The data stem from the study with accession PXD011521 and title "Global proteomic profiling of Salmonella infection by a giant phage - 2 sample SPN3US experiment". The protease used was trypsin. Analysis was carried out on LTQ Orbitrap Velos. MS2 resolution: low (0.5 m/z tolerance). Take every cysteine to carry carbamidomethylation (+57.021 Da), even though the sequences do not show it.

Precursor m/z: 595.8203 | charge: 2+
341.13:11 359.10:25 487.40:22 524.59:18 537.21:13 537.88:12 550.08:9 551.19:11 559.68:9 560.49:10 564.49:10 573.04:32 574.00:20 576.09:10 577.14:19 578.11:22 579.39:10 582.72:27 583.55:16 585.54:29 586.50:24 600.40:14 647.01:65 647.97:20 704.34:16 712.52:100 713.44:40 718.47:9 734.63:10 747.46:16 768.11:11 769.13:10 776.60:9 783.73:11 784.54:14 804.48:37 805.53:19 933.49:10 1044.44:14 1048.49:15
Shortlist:
- AADEGFINLIK (prob. 99%)
Elemental formula: C54H87N13O17
Theoretical neutral mass: 1189.6343 Da
Precursor mass error: -6.9 ppm
Matched intensity: 25%
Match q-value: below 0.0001
Neutral mass: 1189.626 Da
Order not shown by the fragments: N8-I10
Ion assignments:
341.13 11 unknown
359.10 25 a4
487.40 22 y4
524.59 18 unknown
537.21 13 unknown
537.88 12 unknown
550.08 9 unknown
551.19 11 unknown
559.68 9 unknown
560.49 10 y10^2+
564.49 10 unknown
573.04 32 unknown
574.00 20 unknown
576.09 10 unknown
577.14 19 unknown
578.11 22 unknown
579.39 10 unknown
582.72 27 unknown
583.55 16 unknown
585.54 29 unknown
586.50 24 unknown
600.40 14 y5
647.01 65 unknown
647.97 20 unknown
704.34 16 b7
712.52 100 unknown
713.44 40 unknown
718.47 9 unknown
734.63 10 unknown
747.46 16 y6
768.11 11 unknown
769.13 10 unknown
776.60 9 unknown
783.73 11 unknown
784.54 14 unknown
804.48 37 y7
805.53 19 y7 isotope
933.49 10 y8
1044.44 14 b10
1048.49 15 y9